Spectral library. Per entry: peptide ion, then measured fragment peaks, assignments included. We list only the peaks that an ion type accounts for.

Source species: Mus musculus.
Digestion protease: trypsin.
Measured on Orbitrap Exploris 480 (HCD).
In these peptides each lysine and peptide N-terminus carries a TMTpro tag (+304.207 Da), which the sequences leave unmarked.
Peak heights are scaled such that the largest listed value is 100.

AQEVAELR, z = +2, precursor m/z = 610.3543
101.07	5	imm(Q)
102.06	8	imm(E)
112.09	7	imm(R-NH3)
158.09	21	y(1)-NH3
175.12	90	y(1)
271.18	20	y(2)-NH3
288.20	100	y(2)
305.21	11	whole tag
348.26	6	a(1)
357.18	8	int(QEV)
376.25	16	b(1)
428.21	5	int(QEVA)
488.28	8	y(4)
504.31	17	b(2)
587.35	37	y(5)
605.36	7	a(3)
633.35	49	b(3)
716.39	6	y(6)
732.42	24	b(4)
803.46	23	b(5)
827.43	5	y(7)-NH3
844.45	10	y(7)
932.50	27	b(6)
Confidence: 0.99

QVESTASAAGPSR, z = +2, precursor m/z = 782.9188
101.07	92	imm(Q)
112.09	27	imm(R-NH3)
175.12	69	y(1)
212.10	20	int(ASA-H2O)
230.11	25	int(ASA)
305.21	52	whole tag
342.18	40	y(3)-NH3
399.20	44	y(4)-NH3
416.23	25	y(4)
433.27	84	b(1)
487.26	22	y(5)
532.34	28	b(2)
645.33	24	y(7)
661.39	39	b(3)
716.37	20	y(8)
773.91	22	p-H2O^2+
904.45	100	y(10)
1033.49	53	y(11)
1132.56	61	y(12)
1149.61	22	b(9)
Confidence: 0.99